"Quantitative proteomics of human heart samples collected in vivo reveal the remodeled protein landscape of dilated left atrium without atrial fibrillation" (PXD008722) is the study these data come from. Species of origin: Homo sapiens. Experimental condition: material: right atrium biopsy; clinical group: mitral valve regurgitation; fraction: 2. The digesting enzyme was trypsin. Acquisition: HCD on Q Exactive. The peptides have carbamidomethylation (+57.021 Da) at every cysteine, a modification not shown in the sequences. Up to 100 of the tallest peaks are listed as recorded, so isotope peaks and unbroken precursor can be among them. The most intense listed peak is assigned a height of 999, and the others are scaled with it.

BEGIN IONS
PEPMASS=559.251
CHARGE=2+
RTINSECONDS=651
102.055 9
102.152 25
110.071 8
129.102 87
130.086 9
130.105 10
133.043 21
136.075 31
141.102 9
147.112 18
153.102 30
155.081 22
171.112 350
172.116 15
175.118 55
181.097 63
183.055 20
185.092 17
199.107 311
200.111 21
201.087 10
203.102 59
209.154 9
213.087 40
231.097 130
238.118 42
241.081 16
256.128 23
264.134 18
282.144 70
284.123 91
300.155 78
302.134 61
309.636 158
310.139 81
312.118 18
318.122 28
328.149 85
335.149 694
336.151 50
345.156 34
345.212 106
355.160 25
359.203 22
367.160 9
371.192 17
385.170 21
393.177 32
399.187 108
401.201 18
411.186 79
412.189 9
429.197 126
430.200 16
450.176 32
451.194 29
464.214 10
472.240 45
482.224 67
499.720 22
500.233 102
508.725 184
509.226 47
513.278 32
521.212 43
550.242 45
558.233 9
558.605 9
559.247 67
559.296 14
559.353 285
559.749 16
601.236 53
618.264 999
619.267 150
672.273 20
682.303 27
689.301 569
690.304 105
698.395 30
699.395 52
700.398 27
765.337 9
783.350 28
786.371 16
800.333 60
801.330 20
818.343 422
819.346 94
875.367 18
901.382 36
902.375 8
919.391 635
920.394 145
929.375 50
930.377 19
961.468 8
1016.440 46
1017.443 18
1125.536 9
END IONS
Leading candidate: TPTEAPADCR
Conf.: very strong
Elemental formula: C44H72N14O18S; Share of listed intensity explained: 85%; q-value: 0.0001; From protein: E3 ubiquitin-protein ligase HUWE1 (HUWE1, Q7Z6Z7); Protein positions: 11-20
Identified fragments:
y5: 618.264
y2: 335.149
y8: 919.391
y6: 689.301
y7: 818.343
a2: 171.112
b2: 199.107
y9++: 508.725
y5++: 309.636
y5 isotope: 619.267
y8 isotope: 920.394
internal TE: 231.097
b4: 429.197
internal PTEA: 399.187
y6 isotope: 690.304
b5: 500.233
y7 isotope: 819.346
internal PAD: 284.123
internal PTE: 328.149
internal PTE-H2O: 310.139
b4-H2O: 411.186
b3: 300.155
b3-H2O: 282.144
b5-H2O: 482.224
prec++: 559.247
b2-H2O: 181.097
internal TEA: 302.134
y7-H2O: 800.333
internal TE-CO: 203.102
y1: 175.118
y5-NH3: 601.236
y2 isotope: 336.151
y9++ isotope: 509.226
y9: 1016.440
a5: 472.240
prec-H2O++: 550.242
y4: 521.212
internal TE-H2O: 213.087
y8-H2O: 901.382
y6++: 345.156
y3: 450.176
y8-H2O++: 451.194
b8: 783.350
y2-NH3: 318.122
internal APAD: 355.160
y9-H2O++: 499.720
immonium C(cam): 133.043
b2 isotope: 200.111
y7-H2O isotope: 801.330
y6-NH3: 672.273
a4: 401.201
y9 isotope: 1017.443
b4 isotope: 430.200
prec++ isotope: 559.749
a2 isotope: 172.116
internal EA: 201.087
immonium E: 102.055
b8-H2O: 765.337
b4-H2O isotope: 412.189